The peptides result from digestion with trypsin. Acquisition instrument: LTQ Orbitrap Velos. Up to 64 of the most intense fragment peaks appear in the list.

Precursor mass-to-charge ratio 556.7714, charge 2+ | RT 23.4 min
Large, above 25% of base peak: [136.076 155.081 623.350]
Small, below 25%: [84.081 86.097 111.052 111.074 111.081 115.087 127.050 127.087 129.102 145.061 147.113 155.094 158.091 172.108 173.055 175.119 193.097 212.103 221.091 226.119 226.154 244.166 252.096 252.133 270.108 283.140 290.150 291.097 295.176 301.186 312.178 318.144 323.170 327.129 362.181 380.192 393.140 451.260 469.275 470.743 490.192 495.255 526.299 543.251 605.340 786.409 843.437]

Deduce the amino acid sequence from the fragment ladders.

The precursor, m/z 556.7714 with charge state 2+, has neutral mass 1111.528 Da.

y ladder, starting at 19.018 for water plus a proton, read from the C-terminus:
y1 147.113: +128.095 = K
y2 244.166: +97.053 = P
y3 301.186: +57.020 = G
y5 469.275: +168.089 = a gap that may be A + P (this step gives no order)
y6 526.299: +57.024 = G
y7 623.350: +97.051 = P
y8 786.409: +163.059 = Y
y9 843.437: +57.028 = G
Whole peptide (MH+) minus the last y ion: 269.10 = an unresolved gap

Beginning at a proton (1.007), read the b ions from the N-terminus:
b2 173.055: +172.048 = a gap that may be D + G (this step gives no order)
b3 270.108: +97.053 = P
b4 327.129: +57.021 = G
b5 490.192: +163.063 = Y

Putting the steps together: {172.048}PGYPG{168.089}GPK. This is not a full sequence.

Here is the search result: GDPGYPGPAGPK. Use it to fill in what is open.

172.048 Da is GD, whose residues add up to 172.048.
168.089 Da is PA, whose residues add up to 168.090.
Peptide mass: 1111.530 Da (calculated).

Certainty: firm, 99%
Ion assignments:
623.350	y7
155.081	internal PG
136.076	immonium Y
469.275	y5
127.087	internal PG-CO
526.299	y6
301.186	y3
380.192	internal PGPAG
318.144	internal PGY
843.437	y9
244.166	y2
327.129	b4
490.192	b5
323.170	internal PGPA
312.178	y7^2+
786.409	y8
84.081	immonium K-NH3
221.091	internal GY
226.154	y2-H2O
270.108	b3
252.133	internal PGP
226.119	internal GPA
283.140	internal GPAG
470.743	y10^2+
145.061	a2
129.102	y1-H2O
193.097	internal GY-CO
147.113	y1
173.055	b2
252.096	b3-H2O